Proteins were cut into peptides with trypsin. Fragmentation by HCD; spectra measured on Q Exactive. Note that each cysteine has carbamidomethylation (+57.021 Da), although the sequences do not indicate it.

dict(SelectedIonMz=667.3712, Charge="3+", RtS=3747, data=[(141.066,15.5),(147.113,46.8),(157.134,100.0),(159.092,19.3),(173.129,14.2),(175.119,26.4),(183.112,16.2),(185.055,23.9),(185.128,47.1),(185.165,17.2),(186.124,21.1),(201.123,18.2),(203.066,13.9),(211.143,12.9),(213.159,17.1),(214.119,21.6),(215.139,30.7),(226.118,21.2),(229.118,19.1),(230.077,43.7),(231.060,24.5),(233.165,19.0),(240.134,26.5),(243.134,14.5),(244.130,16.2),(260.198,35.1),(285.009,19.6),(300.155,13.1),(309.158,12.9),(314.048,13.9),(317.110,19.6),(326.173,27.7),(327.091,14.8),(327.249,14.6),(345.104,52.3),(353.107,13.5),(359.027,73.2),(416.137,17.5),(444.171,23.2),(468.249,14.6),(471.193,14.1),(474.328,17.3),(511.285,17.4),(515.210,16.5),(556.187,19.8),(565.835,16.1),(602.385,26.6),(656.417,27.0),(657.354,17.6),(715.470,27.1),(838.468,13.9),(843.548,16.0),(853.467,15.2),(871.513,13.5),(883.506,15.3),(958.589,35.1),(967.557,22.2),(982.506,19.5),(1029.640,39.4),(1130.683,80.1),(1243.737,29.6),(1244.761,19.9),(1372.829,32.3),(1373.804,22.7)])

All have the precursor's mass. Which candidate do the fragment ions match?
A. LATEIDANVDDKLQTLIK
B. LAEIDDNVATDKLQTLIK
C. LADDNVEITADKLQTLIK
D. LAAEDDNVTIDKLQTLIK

Candidate C, LADDNVEITADKLQTLIK. Matched b and y ions by option: 7 for A, 9 for B, 13 for C and 7 for D.

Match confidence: near certain, 99%
What each peak is:
* 147.113 = y1
* 260.198 = y2
* 474.328 = y4
* 602.385 = y5
* 715.470 = y6
* 958.589 = y8
* 1029.640 = y9
* 1130.683 = y10
* 565.835 = y10++
* 1243.737 = y11
* 1372.829 = y12
* 185.128 = b2
* 300.155 = b3
* 157.134 = a2
* 345.104 = int DDN
* 444.171 = int DDNV